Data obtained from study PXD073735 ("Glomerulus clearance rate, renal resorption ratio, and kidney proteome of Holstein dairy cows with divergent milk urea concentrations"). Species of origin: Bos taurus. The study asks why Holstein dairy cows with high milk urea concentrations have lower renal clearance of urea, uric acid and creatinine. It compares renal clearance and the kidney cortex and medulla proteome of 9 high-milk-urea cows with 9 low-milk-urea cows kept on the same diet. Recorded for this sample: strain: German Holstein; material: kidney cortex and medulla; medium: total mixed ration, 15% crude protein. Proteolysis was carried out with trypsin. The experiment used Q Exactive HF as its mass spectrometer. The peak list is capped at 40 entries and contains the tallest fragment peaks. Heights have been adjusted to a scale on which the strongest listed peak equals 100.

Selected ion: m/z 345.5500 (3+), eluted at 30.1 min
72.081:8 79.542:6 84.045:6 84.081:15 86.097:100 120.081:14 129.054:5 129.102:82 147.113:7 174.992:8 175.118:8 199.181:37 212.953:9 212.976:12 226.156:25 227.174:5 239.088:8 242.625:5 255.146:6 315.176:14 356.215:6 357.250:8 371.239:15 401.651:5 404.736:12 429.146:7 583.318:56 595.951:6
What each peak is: 175.118 -> y1 +R, 371.239 -> y3 +VP, 583.318 -> y5 +PD, 404.736 -> y7^2 +PK, 227.174 -> b2 +II, 255.146 -> y2-NH3, 199.181 -> a2, 226.156 -> PK internal, 72.081 -> V immonium, 84.081 -> K-NH3 immonium, 86.097 -> L/I immonium
Sequence: IIPKPDVPR
Certainty: near certain
Modified residues: none
Formula: C48H83N13O12
Calculated monoisotopic mass: 1033.6284 Da
Mass error: -0.2 ppm
Backbone bonds with an ion: 4 of 8
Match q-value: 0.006
Protein match: Large ribosomal subunit protein uL24m (MRPL24, Q3SYS0)
Location: 153-161